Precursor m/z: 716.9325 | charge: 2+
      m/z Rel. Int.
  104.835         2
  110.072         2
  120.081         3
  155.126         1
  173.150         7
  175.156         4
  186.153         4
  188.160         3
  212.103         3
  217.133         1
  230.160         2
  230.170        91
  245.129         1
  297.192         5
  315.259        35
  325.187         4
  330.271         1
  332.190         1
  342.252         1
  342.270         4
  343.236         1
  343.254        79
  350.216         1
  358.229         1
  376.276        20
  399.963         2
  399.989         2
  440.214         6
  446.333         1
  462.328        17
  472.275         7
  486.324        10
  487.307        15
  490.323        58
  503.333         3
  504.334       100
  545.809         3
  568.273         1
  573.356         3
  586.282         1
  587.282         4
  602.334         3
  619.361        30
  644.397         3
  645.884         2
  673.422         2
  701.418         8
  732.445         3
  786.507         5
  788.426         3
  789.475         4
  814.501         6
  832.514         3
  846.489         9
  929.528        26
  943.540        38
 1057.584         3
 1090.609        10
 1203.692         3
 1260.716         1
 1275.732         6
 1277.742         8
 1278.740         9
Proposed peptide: (tmt)-LFPGGLDQK(tmt) (firm)
Precursor error: +0.9 ppm
Bond coverage: 8 of 8
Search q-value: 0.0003
Stretches of unproven order: none
Fragment annotation: 376.28 y1 +K(tmt); 504.33 y2 +Q; 619.36 y3 +D; 732.45 y4 +L; 846.49 y6 +GG; 943.54 y7 +P; 472.28 y7^2; 1090.61 y8 +F; 545.81 y8^2; 343.25 b1 +(tmt)-L; 490.32 b2 +F; 644.40 b4 +PG; 701.42 b5 +G; 814.50 b6 +L; 929.53 b7 +D; 1057.58 b8 +Q; 486.32 y2-H2O; 487.31 y2-NH3; 602.33 y3-NH3; 315.26 a1; 462.33 a2; 673.42 a5; 786.51 a6; 212.10 int PGG; 217.13 int FP-CO; 245.13 int FP; 325.19 int PGGL; 440.21 int PGGLD; 568.27 int PGGLDQ; 120.08 immonium F; 230.17 cleaved tag

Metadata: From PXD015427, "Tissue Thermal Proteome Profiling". The sample originates from Rattus norvegicus. Digest: trypsin. Data were collected with HCD fragmentation on Q Exactive.